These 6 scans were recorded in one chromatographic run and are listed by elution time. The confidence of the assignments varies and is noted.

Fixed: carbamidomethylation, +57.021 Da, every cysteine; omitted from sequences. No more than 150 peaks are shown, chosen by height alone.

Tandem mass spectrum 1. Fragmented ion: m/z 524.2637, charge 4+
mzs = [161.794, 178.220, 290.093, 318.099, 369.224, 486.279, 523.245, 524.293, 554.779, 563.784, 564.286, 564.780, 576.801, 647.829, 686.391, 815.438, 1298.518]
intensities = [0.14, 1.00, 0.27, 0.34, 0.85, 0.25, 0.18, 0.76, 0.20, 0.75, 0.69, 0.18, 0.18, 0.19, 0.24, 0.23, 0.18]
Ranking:
#1 TRRPK(+114.04)EEDPATGTGDPPR (confidence 60%)
What each peak is: y3 at 369.224, b8++ at 563.784, b10++ at 647.829, b8-H2O++ at 554.779, b8++ M+1 at 564.286

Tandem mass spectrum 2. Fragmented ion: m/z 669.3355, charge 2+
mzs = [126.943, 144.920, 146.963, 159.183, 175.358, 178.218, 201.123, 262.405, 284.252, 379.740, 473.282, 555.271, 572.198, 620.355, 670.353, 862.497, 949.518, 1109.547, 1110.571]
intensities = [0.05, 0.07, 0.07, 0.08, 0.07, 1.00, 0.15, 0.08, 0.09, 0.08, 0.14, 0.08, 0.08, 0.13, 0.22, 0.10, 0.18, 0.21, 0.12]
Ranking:
#1 VECSK(+114.04)FGQIR (confidence 99%)
What each peak is: y4 at 473.282, y5 at 620.355, y6 at 862.497, y7 at 949.518, y8 at 1109.547, y8++ at 555.271, a2 at 201.123

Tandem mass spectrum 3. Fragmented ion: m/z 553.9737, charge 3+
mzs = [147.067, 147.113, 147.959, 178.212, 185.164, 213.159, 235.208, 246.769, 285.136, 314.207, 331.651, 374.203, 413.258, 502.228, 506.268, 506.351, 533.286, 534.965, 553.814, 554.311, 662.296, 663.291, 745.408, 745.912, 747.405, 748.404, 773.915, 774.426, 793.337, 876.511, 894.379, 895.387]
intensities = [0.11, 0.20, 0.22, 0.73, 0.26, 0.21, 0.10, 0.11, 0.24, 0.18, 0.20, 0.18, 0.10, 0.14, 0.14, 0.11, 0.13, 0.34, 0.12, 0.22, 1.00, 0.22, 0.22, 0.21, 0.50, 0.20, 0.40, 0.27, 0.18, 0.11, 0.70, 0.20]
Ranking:
#1 LGK(+114.04)DSGLKPFEQVK (confidence 65%)
#2 LGKDSGLK(+114.04)PFEQVK (confidence 25%)
The site of the modification is ambiguous.
What each peak is, taking the likeliest candidate: y1 at 147.113, y6 at 747.405, y6++ at 374.203, y12++ at 745.408, y13++ at 773.915, b3 at 413.258, int. GK(+114.04)DS at 502.228, y12++ M+1 at 745.912, y6 M+1 at 748.404

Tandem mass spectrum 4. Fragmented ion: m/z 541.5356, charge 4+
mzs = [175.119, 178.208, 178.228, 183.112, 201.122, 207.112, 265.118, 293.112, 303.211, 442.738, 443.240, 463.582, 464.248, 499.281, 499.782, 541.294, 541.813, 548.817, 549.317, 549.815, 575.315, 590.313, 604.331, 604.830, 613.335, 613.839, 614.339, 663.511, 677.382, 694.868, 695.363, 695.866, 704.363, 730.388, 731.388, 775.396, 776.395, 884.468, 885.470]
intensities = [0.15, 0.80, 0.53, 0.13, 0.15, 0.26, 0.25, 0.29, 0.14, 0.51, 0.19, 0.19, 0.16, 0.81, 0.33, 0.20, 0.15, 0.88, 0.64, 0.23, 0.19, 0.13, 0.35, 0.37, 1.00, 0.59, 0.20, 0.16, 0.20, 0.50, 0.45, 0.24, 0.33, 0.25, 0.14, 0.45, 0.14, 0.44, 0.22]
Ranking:
#1 FKEVAEAYEVLSDK(+114.04)HKR (confidence 90%)
#2 FKEVAEAYEVLSDKHK(+114.04)R (confidence 10%)
The site of the modification is ambiguous.
What each peak is, taking the likeliest candidate: y1 at 175.119, y2 at 303.211, y6 at 884.468, y6++ at 442.738, y7++ at 499.281, y8++ at 548.817, y9++ at 613.335, y10++ at 694.868, y10+++ at 463.582, y11++ at 730.388, b5 at 575.315, b6 at 704.363, b7 at 775.396, y9-H2O++ at 604.331, y9-NH3++ at 604.830, int. LS-H2O at 183.112, int. LS at 201.122, int. YE-CO at 265.118, int. YE at 293.112, y6++ M+1 at 443.240, y7++ M+1 at 499.782, y8++ M+1 at 549.317, y8++ M+2 at 549.815, y9++ M+1 at 613.839, y9++ M+2 at 614.339, y10++ M+1 at 695.363, y10++ M+2 at 695.866, b7 M+1 at 776.395, y6 M+1 at 885.470

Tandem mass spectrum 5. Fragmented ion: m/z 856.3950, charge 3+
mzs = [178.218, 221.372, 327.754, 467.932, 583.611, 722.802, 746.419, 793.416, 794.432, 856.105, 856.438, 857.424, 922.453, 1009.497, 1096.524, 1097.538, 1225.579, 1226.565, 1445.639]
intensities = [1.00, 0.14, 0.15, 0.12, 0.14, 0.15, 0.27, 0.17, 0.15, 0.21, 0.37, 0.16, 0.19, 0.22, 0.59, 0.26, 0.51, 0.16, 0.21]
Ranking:
#1 FGK(+114.04)TVVSCEGYESSEDQYVLR (confidence 90%)
What each peak is: y6 at 793.416, y7 at 922.453, y8 at 1009.497, y9 at 1096.524, y10 at 1225.579, y12 at 1445.639, b6 at 746.419

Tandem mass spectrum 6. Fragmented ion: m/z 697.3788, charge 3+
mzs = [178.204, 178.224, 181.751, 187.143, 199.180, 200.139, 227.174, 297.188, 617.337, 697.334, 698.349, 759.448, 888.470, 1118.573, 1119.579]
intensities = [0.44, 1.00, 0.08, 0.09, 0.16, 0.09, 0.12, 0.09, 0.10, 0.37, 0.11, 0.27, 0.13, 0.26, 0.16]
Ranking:
#1 LIQFEK(+114.04)VTEEPMGITLK (confidence 90%)
What each peak is: y7 at 759.448, y8 at 888.470, y10 at 1118.573, b2 at 227.174, a2 at 199.180, y10 M+1 at 1119.579

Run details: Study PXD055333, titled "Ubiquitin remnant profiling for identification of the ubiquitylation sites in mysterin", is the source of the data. Species of origin: Homo sapiens. Digestion: trypsin. Instrument and fragmentation method: Orbitrap Fusion Lumos, HCD.